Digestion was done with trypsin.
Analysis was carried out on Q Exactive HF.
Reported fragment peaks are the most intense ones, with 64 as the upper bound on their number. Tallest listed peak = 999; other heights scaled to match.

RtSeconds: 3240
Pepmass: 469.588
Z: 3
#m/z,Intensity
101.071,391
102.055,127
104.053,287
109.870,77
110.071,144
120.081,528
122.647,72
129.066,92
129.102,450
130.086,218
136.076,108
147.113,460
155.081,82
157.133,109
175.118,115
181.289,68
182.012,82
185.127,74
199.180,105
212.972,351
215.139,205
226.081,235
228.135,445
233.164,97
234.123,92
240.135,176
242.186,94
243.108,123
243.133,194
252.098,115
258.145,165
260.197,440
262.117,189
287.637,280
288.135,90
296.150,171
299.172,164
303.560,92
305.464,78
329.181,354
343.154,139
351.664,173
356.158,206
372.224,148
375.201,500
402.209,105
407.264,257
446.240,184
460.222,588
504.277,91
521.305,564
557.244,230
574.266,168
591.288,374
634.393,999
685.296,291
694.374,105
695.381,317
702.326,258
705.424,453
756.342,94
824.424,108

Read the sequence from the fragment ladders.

Precursor at m/z 469.588 and 3+, hence neutral mass 1405.742 Da.

y fragments, read from the C-terminus, starting with one water and one proton (19.018):
y1 147.113: +128.095 = K
y2 260.197: +113.084 = L/I
y3 407.264: +147.067 = F
y4 521.305: +114.041 = N
y5 634.393: +113.088 = L/I
y6 705.424: +71.031 = A
Intact peptide (MH+) less the final y ion: 701.33 = an unresolved gap

b series, N-terminal residue first, counted from a proton (1.007):
b2 258.145: +257.138 = tentatively E + K, or R + T, order unknown
b3 329.181: +71.036 = A
b4 460.222: +131.041 = M
b5 574.266: +114.044 = N
b6 702.326: +128.060 = Q

That gives [257.138 Da]AMNQALNFLK; these steps do not settle the rest. Each L may be isoleucine.

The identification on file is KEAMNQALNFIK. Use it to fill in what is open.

Gap 257.138 -> KE (257.138)
Its calculated mass is 1405.739 Da, and the precursor gives 1405.742.

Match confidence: 99%
Marked peaks: imm Q (101.071) | imm E (102.055) | imm M (104.053) | imm F (120.081) | y1-H2O (129.102) | y1-NH3 (130.086) | y1 (147.113) | int. AL-CO (157.133) | int. AL (185.127) | int. LN (228.135) | int. NF-CO (234.123) | b2-H2O (240.135) | y2-H2O (242.186) | int. NQ (243.108) | b2 (258.145) | y2 (260.197) | int. NF (262.117) | b5²⁺ (287.637) | int. ALN (299.172) | b3 (329.181) | b6-NH3²⁺ (343.154) | b6²⁺ (351.664) | int. LNF (375.201) | y3 (407.264) | int. ALNF (446.240) | b4 (460.222) | y4-NH3 (504.277) | y4 (521.305) | b5-NH3 (557.244) | b5 (574.266) | y5 (634.393) | b6-NH3 (685.296) | b6 (702.326) | y6 (705.424) | b7-NH3 (756.342)